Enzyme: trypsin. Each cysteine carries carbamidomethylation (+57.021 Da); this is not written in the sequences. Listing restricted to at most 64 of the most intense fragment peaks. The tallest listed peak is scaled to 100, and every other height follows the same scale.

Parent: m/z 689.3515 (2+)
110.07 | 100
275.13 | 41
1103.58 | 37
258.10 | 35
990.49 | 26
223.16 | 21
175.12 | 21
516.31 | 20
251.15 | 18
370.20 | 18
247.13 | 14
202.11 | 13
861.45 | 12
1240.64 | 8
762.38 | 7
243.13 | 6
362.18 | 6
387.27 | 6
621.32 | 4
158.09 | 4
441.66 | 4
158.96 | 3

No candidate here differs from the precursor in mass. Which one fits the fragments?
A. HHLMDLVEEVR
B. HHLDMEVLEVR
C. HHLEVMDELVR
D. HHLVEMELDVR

Answer: C

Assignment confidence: 0.99
What each peak is: [(175.12, "y1"), (387.27, "y3"), (516.31, "y4"), (762.38, "y6"), (861.45, "y7"), (990.49, "y8"), (1103.58, "y9"), (1240.64, "y10"), (275.13, "b2"), (158.09, "y1-NH3"), (370.20, "b3-H2O"), (247.13, "a2"), (223.16, "int. HL-CO"), (243.13, "int. LE"), (251.15, "int. HL"), (110.07, "Imm-H")]